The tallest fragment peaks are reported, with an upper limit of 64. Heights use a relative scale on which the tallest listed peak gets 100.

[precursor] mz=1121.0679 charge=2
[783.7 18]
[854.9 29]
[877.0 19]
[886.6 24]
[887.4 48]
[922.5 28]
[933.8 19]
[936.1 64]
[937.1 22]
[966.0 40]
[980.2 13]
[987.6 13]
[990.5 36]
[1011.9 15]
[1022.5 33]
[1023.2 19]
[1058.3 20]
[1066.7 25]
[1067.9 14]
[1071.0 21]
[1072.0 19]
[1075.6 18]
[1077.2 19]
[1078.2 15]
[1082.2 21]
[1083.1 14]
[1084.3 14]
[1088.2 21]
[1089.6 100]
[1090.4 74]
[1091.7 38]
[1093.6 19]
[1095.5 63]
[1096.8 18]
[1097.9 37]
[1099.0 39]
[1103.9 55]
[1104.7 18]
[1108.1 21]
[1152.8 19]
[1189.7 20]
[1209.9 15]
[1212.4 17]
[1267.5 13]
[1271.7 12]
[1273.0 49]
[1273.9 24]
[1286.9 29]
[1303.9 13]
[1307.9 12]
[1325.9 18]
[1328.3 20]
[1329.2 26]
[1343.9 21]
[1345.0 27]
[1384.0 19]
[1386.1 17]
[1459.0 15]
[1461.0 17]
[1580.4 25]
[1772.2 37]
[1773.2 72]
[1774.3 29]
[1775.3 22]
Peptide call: VVISAPSEDAPM(ox)FVVGVNHEK (confidence 0.90)
Modified residues: oxidation on M12
Molecular formula: C99H157N25O32S
Calculated mass: 2240.1147 Da
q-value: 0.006
Observed mass: 2240.121 Da
Annotated peaks:
1273.0 → y11
1343.9 → y12
1459.0 → y13
1772.2 → y16
783.7 → b8
1066.7 → b11
1325.9 → y12-H2O
1273.9 → y11 iso1

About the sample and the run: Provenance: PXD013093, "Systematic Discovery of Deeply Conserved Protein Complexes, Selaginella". The biological material was derived from Selaginella moellendorffii. The sample: run type: fraction series; material: green tissue; extract: native protein extract, size exclusion chromatography; fraction: SEC fraction 23. Proteolysis was carried out with trypsin. Measurements were performed with Orbitrap Fusion Lumos as the instrument. Fragment masses are of low resolution, good to about 0.5 m/z.